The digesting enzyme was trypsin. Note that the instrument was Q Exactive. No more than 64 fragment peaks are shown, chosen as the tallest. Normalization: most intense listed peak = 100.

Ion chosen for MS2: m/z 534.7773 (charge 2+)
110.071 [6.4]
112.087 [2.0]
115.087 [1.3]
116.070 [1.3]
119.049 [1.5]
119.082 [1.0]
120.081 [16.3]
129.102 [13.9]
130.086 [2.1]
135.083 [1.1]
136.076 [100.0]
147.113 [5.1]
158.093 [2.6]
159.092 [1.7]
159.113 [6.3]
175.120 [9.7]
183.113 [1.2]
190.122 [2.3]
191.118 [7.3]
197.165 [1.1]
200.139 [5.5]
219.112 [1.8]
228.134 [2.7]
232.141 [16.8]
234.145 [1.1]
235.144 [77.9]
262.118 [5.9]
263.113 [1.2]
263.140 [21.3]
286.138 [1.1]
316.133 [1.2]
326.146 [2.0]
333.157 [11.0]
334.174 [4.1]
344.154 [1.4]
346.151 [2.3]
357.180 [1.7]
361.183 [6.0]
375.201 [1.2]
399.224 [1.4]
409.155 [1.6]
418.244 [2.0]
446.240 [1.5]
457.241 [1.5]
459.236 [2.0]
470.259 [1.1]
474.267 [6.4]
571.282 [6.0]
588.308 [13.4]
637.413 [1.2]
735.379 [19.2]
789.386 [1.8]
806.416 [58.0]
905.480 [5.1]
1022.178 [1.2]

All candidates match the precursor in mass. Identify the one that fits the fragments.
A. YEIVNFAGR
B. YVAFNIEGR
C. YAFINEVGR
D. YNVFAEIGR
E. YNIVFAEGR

YVAFNIEGR, candidate B.

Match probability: 99%
Fragment annotation: y1 at 175.12, y2 at 232.14, y3 at 361.18, y4 at 474.27, y5 at 588.31, y6 at 735.38, y7 at 806.42, y8 at 905.48, b2 at 263.14, b3 at 334.17, y1-NH3 at 158.09, y3-NH3 at 344.15, y4-NH3 at 457.24, y5-NH3 at 571.28, y7-NH3 at 789.39, a2 at 235.14, int AF-CO at 191.12, int NI-CO at 200.14, int AF at 219.11, int NI at 228.13, int FN at 262.12, int AFN at 333.16, int NIE at 357.18, int FNI at 375.20, int AFNI at 446.24, R-NH3 immonium at 112.09, F immonium at 120.08, Y immonium at 136.08